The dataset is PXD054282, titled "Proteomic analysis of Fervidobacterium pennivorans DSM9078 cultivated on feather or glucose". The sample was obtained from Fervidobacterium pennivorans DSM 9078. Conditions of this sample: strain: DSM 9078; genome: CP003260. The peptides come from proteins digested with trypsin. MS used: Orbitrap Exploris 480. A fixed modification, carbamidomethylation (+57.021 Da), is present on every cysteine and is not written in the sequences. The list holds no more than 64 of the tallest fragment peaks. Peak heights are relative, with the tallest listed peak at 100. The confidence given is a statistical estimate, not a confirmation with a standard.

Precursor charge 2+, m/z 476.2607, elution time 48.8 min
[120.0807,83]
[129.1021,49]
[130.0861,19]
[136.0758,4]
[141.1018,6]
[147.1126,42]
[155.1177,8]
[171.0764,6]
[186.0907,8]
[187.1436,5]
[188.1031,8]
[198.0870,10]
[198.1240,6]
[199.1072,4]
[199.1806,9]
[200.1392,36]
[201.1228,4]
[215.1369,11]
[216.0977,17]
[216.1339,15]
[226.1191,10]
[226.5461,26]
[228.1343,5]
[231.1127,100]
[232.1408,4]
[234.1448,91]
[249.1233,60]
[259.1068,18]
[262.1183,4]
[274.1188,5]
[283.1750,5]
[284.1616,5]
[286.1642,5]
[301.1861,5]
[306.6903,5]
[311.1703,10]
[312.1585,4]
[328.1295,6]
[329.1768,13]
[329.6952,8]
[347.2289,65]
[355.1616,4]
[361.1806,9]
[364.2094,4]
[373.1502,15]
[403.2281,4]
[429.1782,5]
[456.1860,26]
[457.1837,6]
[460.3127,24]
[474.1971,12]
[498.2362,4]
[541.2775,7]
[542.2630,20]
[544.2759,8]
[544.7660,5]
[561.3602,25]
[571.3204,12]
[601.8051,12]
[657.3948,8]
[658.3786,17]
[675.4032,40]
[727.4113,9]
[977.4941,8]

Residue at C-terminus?
K, lysine.

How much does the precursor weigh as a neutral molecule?
950.507 Da = 2 × (m/z − 1.00728).

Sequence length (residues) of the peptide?
The peptide is 8 residues long.

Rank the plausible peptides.
EFNTILSK, 99%

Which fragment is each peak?
ion	m/z
imm. F	120.0807
y1-H2O+	129.1021
y1-NH3+	130.0861
y1+	147.1126
int(TI-CO)	187.1436
int(NT-CO)	188.1031
int(NT-H2O)	198.0870
int(LS)	201.1228
int(TI)	215.1369
int(NT)	216.0977
y2-H2O+	216.1339
y2+	234.1448
a2+	249.1233
b2-H2O+	259.1068
int(FN)	262.1183
y6-NH3++	329.6952
y3+	347.2289
b3-H2O+	373.1502
y7-NH3++	403.2281
y4+	460.3127
b4-H2O+	474.1971
y5+	561.3602
y6-H2O+	657.3948
y6-NH3+	658.3786
y6+	675.4032